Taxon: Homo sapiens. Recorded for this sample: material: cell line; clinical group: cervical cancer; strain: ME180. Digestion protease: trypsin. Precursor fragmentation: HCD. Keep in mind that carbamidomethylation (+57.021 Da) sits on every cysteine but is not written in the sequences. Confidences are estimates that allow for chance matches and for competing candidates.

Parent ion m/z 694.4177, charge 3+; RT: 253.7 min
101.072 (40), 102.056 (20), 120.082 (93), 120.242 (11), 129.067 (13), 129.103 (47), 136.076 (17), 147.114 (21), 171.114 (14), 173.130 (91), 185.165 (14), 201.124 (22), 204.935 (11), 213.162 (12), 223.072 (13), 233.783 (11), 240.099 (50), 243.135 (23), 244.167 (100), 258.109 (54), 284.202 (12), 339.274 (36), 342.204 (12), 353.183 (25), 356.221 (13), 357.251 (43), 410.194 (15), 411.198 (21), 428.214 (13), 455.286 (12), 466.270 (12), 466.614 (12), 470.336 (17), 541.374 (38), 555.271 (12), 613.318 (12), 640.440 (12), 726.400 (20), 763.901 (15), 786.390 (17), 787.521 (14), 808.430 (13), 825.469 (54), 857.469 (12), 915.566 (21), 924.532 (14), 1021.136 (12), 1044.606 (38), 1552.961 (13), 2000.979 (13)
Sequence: EQILELVVLEQFVAILPK (very strong)
Modifications: none
Formula: C99H165N21O27
Calculated monoisotopic mass: 2080.2184 Da
Error: +6.2 ppm
Bonds covered: 14 of 17
Species: Homo sapiens
Ion assignments: 147.114 y1+, 244.167 y2+, 357.251 y3+, 470.336 y4+, 541.374 y5+, 640.440 y6+, 787.521 y7+, 915.566 y8+, 1044.606 y9+, 258.109 b2+, 613.318 b5+, 726.400 b6+, 825.469 b7+, 924.532 b8+, 129.103 y1-H2O+, 240.099 b2-H2O+, 353.183 b3-H2O+, 466.270 b4-H2O+, 808.430 b7-NH3+, 102.056 a1+, 171.114 internal-VA, 185.165 internal-LV-CO, 213.162 internal-LV, 243.135 internal-LE, 342.204 internal-ELV, 356.221 internal-ILE, 455.286 internal-LELV, 101.072 imm(Q), 120.082 imm(F)